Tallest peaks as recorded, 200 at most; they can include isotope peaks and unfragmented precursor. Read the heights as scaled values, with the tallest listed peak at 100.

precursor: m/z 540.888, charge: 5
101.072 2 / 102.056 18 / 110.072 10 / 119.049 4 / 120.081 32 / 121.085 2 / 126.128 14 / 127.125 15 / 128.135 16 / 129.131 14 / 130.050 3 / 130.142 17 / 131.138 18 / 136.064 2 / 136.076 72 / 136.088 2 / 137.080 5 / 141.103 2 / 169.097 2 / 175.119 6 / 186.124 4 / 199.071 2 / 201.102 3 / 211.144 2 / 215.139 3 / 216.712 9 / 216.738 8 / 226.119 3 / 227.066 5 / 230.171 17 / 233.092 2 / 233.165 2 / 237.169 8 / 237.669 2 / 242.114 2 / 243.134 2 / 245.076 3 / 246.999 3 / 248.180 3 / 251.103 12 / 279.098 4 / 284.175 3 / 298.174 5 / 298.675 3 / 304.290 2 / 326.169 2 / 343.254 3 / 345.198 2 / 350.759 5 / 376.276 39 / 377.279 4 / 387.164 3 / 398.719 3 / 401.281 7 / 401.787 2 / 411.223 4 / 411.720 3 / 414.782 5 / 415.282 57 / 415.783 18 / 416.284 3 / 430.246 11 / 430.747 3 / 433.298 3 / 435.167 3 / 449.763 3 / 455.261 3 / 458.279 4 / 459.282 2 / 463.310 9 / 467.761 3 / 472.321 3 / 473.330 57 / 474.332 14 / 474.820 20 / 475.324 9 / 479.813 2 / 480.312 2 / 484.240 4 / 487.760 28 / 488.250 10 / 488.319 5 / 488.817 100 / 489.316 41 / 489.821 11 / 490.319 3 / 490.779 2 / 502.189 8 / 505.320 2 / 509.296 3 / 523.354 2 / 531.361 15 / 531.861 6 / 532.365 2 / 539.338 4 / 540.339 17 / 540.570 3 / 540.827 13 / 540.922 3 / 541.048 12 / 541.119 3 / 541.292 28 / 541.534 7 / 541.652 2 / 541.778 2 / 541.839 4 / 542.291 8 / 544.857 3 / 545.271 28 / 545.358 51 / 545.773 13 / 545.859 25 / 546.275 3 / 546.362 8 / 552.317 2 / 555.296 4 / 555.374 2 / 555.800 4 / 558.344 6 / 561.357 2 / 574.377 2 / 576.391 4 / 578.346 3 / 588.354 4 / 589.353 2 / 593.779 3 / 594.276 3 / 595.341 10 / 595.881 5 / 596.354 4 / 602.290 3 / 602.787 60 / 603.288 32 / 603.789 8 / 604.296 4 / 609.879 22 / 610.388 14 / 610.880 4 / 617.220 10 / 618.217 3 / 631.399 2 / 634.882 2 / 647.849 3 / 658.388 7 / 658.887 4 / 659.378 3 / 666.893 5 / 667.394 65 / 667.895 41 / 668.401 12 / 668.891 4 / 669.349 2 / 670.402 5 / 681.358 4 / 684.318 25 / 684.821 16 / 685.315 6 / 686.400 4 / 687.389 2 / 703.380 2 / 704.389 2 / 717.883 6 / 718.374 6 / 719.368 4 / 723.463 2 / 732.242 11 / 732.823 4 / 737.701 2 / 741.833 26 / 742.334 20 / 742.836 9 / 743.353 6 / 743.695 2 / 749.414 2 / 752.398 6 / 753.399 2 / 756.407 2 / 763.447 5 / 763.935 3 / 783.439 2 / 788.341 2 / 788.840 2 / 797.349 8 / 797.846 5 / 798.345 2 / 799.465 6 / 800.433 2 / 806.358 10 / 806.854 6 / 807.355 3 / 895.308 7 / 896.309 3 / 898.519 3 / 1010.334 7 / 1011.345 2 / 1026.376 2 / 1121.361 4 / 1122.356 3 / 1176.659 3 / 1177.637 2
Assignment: (+229.16)-LK(+229.16)EFLEDYDDDRDDPK(+229.16)
Confidence: very strong, 99%
Formula: C111[13C]12H189N24[15N]3O40; Calculated mass: 2699.3899 Da; Observed mass: 2699.404 Da; Residues whose order the peaks leave open: none
Peak annotations: [(102.056, "imm E"), (120.081, "imm F"), (121.085, "imm F isotope"), (126.128, "tag reporter"), (127.125, "tag reporter"), (128.135, "tag reporter"), (129.131, "tag reporter"), (130.142, "tag reporter"), (131.138, "tag reporter"), (136.076, "imm Y"), (137.080, "imm Y isotope"), (215.139, "int(LE-CO)"), (227.066, "int(ED-H2O)"), (230.171, "whole tag"), (237.169, "y2++"), (237.669, "y2++ isotope"), (243.134, "int(LE)"), (245.076, "int(ED)"), (251.103, "int(DY-CO)"), (279.098, "int(DY)"), (343.254, "b1+"), (350.759, "b2++"), (376.276, "y1+"), (377.279, "y1+ isotope"), (387.164, "int(DDR)"), (415.282, "b3++"), (415.783, "b3++ isotope"), (416.284, "b3++ 2nd isotope"), (430.246, "y5++"), (430.747, "y5++ isotope"), (473.330, "y2+"), (474.332, "y2+ isotope"), (479.813, "b4-H2O++"), (480.312, "b4-H2O++ isotope"), (487.760, "y6++"), (488.817, "b4++"), (489.316, "b4++ isotope"), (489.821, "b4++ 2nd isotope"), (490.319, "b4++ 3rd isotope"), (502.189, "int(DDDR)"), (545.271, "y7++"), (545.358, "b5++"), (545.773, "y7++ isotope"), (545.859, "b5++ isotope"), (546.275, "y7++ 2nd isotope"), (546.362, "b5++ 2nd isotope"), (588.354, "y3+"), (589.353, "y3+ isotope"), (593.779, "y8-H2O++"), (594.276, "y8-H2O++ isotope"), (602.787, "y8++"), (603.288, "y8++ isotope"), (603.789, "y8++ 2nd isotope"), (604.296, "y8++ 3rd isotope"), (609.879, "b6++"), (658.388, "b7-H2O++"), (658.887, "b7-H2O++ isotope"), (667.394, "b7++"), (667.895, "b7++ isotope"), (668.401, "b7++ 2nd isotope"), (684.318, "y9++"), (684.821, "y9++ isotope"), (703.380, "y4+"), (732.823, "y10-H2O++"), (741.833, "y10++"), (742.334, "y10++ isotope"), (742.836, "y10++ 2nd isotope"), (797.349, "y11-H2O++"), (797.846, "y11-H2O++ isotope"), (798.345, "y11-H2O++ 2nd isotope"), (806.358, "y11++"), (806.854, "y11++ isotope"), (807.355, "y11++ 2nd isotope")]

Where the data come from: Sample source (organism): Rattus norvegicus. The protease here was trypsin. MS instrument: Q Exactive HF | fragmentation: HCD.